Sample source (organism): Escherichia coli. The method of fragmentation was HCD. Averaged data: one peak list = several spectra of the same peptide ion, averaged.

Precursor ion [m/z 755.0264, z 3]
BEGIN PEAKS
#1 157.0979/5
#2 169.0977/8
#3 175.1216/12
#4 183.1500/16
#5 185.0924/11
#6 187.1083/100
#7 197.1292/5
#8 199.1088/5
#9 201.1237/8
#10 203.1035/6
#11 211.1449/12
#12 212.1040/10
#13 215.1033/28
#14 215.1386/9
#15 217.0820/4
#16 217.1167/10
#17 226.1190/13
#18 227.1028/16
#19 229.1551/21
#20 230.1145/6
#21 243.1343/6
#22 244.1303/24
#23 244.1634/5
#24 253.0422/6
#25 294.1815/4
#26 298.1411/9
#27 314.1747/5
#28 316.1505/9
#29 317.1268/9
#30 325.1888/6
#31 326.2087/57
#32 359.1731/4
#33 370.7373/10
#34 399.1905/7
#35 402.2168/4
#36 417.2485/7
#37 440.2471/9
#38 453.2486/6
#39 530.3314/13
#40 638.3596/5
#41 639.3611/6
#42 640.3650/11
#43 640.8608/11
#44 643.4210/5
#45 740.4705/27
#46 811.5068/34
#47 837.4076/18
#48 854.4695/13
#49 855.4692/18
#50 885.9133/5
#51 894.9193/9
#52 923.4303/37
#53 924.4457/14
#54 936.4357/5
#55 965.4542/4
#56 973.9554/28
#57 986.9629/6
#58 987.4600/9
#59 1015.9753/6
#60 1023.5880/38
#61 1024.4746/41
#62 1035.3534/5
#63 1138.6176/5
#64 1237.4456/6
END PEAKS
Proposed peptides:
1) DVTTGDT(+162.05)LC(+57.02)DPDAPIILER | 0.99
PTMs: a hexose on T7 and carbamidomethylation on C9
Theoretical neutral mass: 2262.0573 Da
Intensity explained: 36%
Assignments: 175.1216: y1 | 187.1083: a2 | 215.1033: b2 | 298.1411: b3-H2O | 316.1505: b3 | 370.7373: y6++ | 399.1905: b4-H2O | 417.2485: y3 | 530.3314: y4 | 643.4210: y5 | 740.4705: y6 | 811.5068: y7 | 1015.9753: y17-H2O++ | 1023.5880: y9 | 1138.6176: y10